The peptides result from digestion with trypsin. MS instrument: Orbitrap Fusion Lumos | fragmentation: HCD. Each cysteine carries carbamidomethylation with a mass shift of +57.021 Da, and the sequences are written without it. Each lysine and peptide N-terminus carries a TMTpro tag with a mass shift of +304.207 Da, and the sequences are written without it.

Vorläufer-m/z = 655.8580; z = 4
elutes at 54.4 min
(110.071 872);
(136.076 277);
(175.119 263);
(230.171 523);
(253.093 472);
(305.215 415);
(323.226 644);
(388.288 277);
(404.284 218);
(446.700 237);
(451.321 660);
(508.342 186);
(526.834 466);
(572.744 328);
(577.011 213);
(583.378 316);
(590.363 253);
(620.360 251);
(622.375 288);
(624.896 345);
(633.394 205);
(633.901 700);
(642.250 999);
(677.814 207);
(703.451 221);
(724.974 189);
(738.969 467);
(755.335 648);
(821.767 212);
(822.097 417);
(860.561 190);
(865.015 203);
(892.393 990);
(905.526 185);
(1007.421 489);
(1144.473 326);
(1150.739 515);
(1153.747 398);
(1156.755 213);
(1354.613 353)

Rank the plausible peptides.
VTDKLTPIHDHIFCCR
Conf.: 99%

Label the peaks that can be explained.
175.12 y1, 642.25 y4, 755.34 y5, 892.39 y6, 446.70 y6²⁺, 1007.42 y7, 1144.47 y8, 572.74 y8²⁺, 1354.61 y10, 677.81 y10²⁺, 404.28 b1, 620.36 b3, 526.83 b4²⁺, 583.38 b5²⁺, 633.90 b6²⁺, 738.97 b8²⁺, 865.02 b10²⁺, 577.01 b10³⁺, 624.90 b6-H2O²⁺, 253.09 internal-HD, 110.07 H immonium, 305.22 cleaved tag

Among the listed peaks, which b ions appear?
b1, b3, b4, b5, b6, b8 and b10.

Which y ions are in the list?
y1, y4, y5, y6, y7, y8 and y10.